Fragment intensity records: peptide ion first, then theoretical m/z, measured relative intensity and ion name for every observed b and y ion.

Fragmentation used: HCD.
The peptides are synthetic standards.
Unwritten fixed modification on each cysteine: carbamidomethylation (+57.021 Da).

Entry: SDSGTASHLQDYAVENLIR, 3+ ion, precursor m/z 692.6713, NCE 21
175.119 128 y(1) | 203.066 579 b(2) | 288.203 129 y(2) | 290.098 158 b(3) | 322.690 30 y(5)++ | 347.120 29 b(4) |
372.224 149 y(6)++ | 401.287 48 y(3) | 407.743 53 y(7)++ | 448.167 46 b(5) | 489.274 71 y(8)++ | 492.723 73 b(10)++ |
515.330 256 y(4) | 519.205 29 b(6) | 546.788 14 y(9)++ | 550.236 145 b(11)++ | 610.817 28 y(10)++ | 631.768 226 b(12)++ |
644.373 710 y(5) | 667.286 497 b(13)++ | 716.821 159 b(14)++ | 735.889 38 y(12)++ | 743.441 655 y(6) | 779.405 149 y(13)++ |
781.342 64 b(15)++ | 814.478 390 y(7) | 814.923 264 y(14)++ | 838.363 35 b(16)++ | 856.380 44 b(9) | 865.447 172 y(15)++ |
893.958 382 y(16)++ | 937.474 999 y(17)++ | 951.447 29 b(18)++ | 977.541 76 y(8) | 984.438 40 b(10) | 994.987 25 y(18)++ |
1092.568 98 y(9) | 1099.465 84 b(11) | 1220.627 23 y(10) | 1262.528 39 b(12) | 1333.566 80 b(13) | 1432.634 13 b(14)

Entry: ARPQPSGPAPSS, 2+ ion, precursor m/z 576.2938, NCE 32
193.082 46 y(2) | 228.146 70 b(2) | 290.135 683 y(3) | 319.174 2 b(6)++ | 325.198 5 b(3) | 347.685 15 b(7)++ |
361.172 11 y(4) | 396.212 63 b(8)++ | 431.730 49 b(9)++ | 453.257 117 b(4) | 458.225 16 y(5) | 480.257 35 b(10)++ |
515.246 20 y(6) | 523.773 16 b(11)++ | 550.310 10 b(5) | 602.278 3 y(7) | 637.342 60 b(6) | 694.363 134 b(7) |
699.331 74 y(8) | 791.416 27 b(8) | 862.453 999 b(9) | 924.442 37 y(10) | 1046.538 6 b(11)

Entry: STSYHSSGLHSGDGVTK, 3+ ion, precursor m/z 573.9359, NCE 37
147.113 999 y(1) | 189.087 291 b(2) | 248.160 870 y(2) | 400.698 288 y(8)++ | 404.250 213 y(4) | 576.299 290 y(6) |
641.313 288 y(13)++ | 663.331 635 y(7) | 687.289 296 b(14)++ | 722.844 185 y(14)++ | 800.390 311 y(8) | 807.327 307 b(8)

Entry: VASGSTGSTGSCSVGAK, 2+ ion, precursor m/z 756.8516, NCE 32
147.113 115 y(1) | 171.113 428 b(2) | 218.150 53 y(2) | 258.145 128 b(3) | 275.171 380 y(3) | 315.166 89 b(4) |
374.240 122 y(4) | 402.198 33 b(5) | 461.272 136 y(5) | 503.246 32 b(6) | 556.256 58 y(12)++ | 621.302 161 y(6) |
671.799 61 y(15)++ | 707.317 45 y(16)++ | 708.334 185 y(7) | 748.347 107 b(9) | 765.356 583 y(8) | 866.404 542 y(9) |
953.436 440 y(10) | 1010.457 999 y(11) | 1111.505 607 y(12) | 1198.537 212 y(13) | 1255.558 258 y(14) | 1342.590 281 y(15) |
1413.627 57 y(16)

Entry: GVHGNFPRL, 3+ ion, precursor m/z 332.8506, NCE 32
132.102 13 y(1) | 147.582 3 b(3)++ | 157.097 6 b(2) | 193.132 52 y(3)++ | 288.203 151 y(2) | 294.156 104 b(3) |
351.178 152 b(4) | 355.174 6 b(7)++ | 385.256 999 y(3) | 420.727 8 y(7)++ | 465.220 103 b(5) | 532.324 41 y(4) |
703.389 21 y(6)

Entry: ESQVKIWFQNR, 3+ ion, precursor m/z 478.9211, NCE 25
175.119 46 y(1) | 209.114 23 y(3)++ | 217.082 44 b(2) | 282.648 158 y(4)++ | 289.162 193 y(2) | 345.140 17 b(3) |
375.688 109 y(5)++ | 417.220 824 y(3) | 432.230 31 y(6)++ | 436.237 28 b(7)++ | 444.209 16 b(4) | 496.277 811 y(7)++ |
545.811 503 y(8)++ | 564.289 999 y(4) | 572.304 8 b(5) | 609.841 199 y(9)++ | 653.357 192 y(10)++ | 685.388 23 b(6) |
750.368 429 y(5) | 863.452 168 y(6) | 871.467 22 b(7) | 991.547 25 y(7)

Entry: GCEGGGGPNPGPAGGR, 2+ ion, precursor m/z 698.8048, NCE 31
175.119 61 y(1) | 218.059 189 b(2) | 232.140 35 y(2) | 289.162 120 y(3) | 347.102 44 b(3) | 360.199 25 y(4) |
404.123 24 b(4) | 411.714 32 y(9)++ | 457.252 193 y(5) | 461.145 21 b(5) | 497.247 22 y(12)++ | 514.273 113 y(6) |
518.166 34 b(6) | 525.757 39 y(13)++ | 575.188 53 b(7) | 590.279 49 y(14)++ | 611.326 999 y(7) | 725.369 39 y(8) |
786.284 91 b(9) | 822.422 249 y(9) | 879.443 158 y(10) | 936.465 145 y(11) | 940.358 41 b(11) | 993.486 133 y(12) |
1050.508 253 y(13) | 1179.550 120 y(14)

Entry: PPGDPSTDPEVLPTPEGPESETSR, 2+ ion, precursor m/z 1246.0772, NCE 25
175.119 21 y(1) | 195.113 6 b(2) | 252.134 6 b(3) | 262.151 7 y(2) | 363.199 24 y(3) | 367.161 701 b(4) |
551.246 13 b(6) | 579.273 34 y(5) | 652.294 26 b(7) | 767.321 999 b(8) | 805.369 15 y(7) | 862.390 107 y(8) |
862.921 12 y(16)++ | 993.416 24 b(10) | 1063.000 145 y(20)++ | 1088.485 90 y(10) | 1092.484 60 b(11) | 1149.024 26 y(22)++ |
1189.533 15 y(11) | 1197.551 54 y(23)++ | 1205.568 119 b(12) | 1286.586 212 y(12) | 1399.670 70 y(13) | 1403.669 23 b(14) |
1498.738 21 y(14) | 1629.764 26 b(16) | 1724.834 303 y(16)

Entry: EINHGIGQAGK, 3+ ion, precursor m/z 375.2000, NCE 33
138.089 20 y(3)++ | 147.113 482 y(1) | 202.119 12 y(4)++ | 204.134 897 y(2) | 275.171 999 y(3) | 384.212 225 y(8)++ |
403.230 68 y(4) | 425.214 164 b(8)++ | 441.233 83 y(9)++ | 460.251 720 y(5) | 494.236 35 b(4) | 573.336 77 y(6) |
630.357 292 y(7) | 721.363 31 b(7) | 767.416 17 y(8)

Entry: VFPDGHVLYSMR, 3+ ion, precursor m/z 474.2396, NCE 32
175.119 163 y(1) | 247.144 181 b(2) | 306.159 42 y(2) | 393.191 192 y(3) | 453.237 184 y(7)++ | 481.747 179 y(8)++ |
539.261 239 y(9)++ | 556.255 533 y(4) | 587.787 647 y(10)++ | 661.322 58 y(11)++ | 669.339 999 y(5) | 768.407 703 y(6) |
905.466 67 y(7) | 962.488 184 y(8) | 1077.515 174 y(9)

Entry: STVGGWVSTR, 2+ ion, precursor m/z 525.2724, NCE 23
175.119 23 y(1) | 189.087 525 b(2) | 276.167 46 y(2) | 288.155 98 b(3) | 324.677 5 y(5)++ | 345.177 167 b(4) |
353.188 12 y(6)++ | 363.199 303 y(3) | 381.698 11 y(7)++ | 402.198 49 b(5) | 431.233 999 y(8)++ | 462.267 318 y(4) |
481.756 85 y(9)++ | 588.278 54 b(6) | 648.346 148 y(5) | 687.346 40 b(7) | 705.368 284 y(6) | 762.389 982 y(7) |
774.378 8 b(8) | 861.458 417 y(8) | 875.426 2 b(9) | 962.505 1 y(9)

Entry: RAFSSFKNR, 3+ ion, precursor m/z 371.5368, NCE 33
175.119 525 y(1) | 209.132 36 y(3)++ | 228.146 314 b(2) | 282.666 90 y(4)++ | 289.162 571 y(2) | 326.182 40 y(5)++ |
369.698 21 y(6)++ | 375.214 424 b(3) | 417.257 999 y(3) | 462.246 304 b(4) | 549.278 409 b(5) | 564.325 421 y(4) |
651.357 203 y(5) | 696.346 51 b(6) | 738.389 86 y(6) | 824.441 18 b(7)